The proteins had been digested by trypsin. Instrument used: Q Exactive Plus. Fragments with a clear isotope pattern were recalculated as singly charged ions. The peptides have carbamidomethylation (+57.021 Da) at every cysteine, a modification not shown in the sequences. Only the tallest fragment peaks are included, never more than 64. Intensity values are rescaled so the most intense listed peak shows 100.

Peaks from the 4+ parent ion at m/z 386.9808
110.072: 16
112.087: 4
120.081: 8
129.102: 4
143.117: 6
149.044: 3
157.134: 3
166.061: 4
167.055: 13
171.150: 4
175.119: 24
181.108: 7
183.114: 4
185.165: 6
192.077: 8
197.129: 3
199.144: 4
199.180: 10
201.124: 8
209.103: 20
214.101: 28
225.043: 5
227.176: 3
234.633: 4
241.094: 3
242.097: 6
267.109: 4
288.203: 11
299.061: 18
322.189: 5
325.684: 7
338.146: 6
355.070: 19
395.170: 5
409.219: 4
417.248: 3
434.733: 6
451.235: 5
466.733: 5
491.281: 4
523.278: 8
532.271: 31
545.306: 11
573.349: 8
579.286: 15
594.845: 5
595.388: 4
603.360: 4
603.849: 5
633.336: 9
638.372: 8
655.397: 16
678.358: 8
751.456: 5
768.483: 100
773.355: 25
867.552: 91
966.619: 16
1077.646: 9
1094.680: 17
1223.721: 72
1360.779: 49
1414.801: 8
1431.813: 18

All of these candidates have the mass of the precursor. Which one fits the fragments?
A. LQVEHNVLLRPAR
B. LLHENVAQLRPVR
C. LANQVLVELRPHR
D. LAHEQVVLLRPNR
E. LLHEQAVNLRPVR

(D)
b and y ions with a match: 2 for A, 4 for B, 3 for C, 13 for D and 3 for E.

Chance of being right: 99%
Peak annotations:
175.12: y1 +R
655.40: y5
768.48: y6 +L
867.55: y7 +V
966.62: y8 +V
1094.68: y9 +Q
1223.72: y10 +E
1360.78: y11 +H
1431.81: y12 +A
322.19: b3 +LAH
451.24: b4 +E
579.29: b5 +Q
678.36: b6 +V
638.37: y5-NH3
751.46: y6-NH3
1077.65: y9-NH3
603.36: y10-H2O++
603.85: y10-NH3++
1414.80: y12-NH3
157.13: a2
171.15: int(VV-CO)
181.11: int(AH-CO)
199.14: int(VV)
199.18: int(LL-CO)
209.10: int(AH)
227.18: int(LL)
267.11: int(HE)
338.15: int(AHE)
395.17: int(HEQ)
110.07: H immonium
112.09: R-NH3 immonium